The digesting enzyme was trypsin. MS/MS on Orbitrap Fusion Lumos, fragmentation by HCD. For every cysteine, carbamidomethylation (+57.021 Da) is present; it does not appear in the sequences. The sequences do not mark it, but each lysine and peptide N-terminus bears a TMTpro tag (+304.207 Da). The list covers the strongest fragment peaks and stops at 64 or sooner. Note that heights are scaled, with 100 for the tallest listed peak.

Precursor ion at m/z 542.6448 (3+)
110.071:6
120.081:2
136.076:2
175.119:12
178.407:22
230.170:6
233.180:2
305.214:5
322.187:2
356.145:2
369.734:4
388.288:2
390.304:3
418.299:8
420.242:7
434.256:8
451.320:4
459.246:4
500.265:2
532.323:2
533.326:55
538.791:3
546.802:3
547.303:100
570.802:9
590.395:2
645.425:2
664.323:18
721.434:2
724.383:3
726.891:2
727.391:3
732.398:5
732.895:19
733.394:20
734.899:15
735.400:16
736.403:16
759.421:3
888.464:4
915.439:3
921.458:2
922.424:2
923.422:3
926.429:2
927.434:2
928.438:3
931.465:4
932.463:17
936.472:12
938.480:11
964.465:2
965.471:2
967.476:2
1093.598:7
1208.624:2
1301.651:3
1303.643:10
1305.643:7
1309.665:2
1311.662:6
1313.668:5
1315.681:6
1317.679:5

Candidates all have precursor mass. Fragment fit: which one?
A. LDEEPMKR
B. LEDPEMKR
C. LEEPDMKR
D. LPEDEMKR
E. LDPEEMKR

LDPEEMKR, candidate E. b and y ions matched to peaks: 8 for A, 7 for B, 5 for C, 7 for D and 10 for E.

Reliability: 98%
Fragment annotation:
* 175.119 = y1
* 305.214 = tag ion
* 356.145 = int(PEE)
* 369.734 = y3^2+
* 390.304 = a1
* 418.299 = b1
* 434.256 = y4^2+
* 533.326 = b2
* 538.791 = y6-NH3^2+
* 547.303 = y6^2+
* 590.395 = y2-NH3
* 721.434 = y3-NH3
* 759.421 = b4
* 888.464 = b5
* 1093.598 = y6
* 1208.624 = y7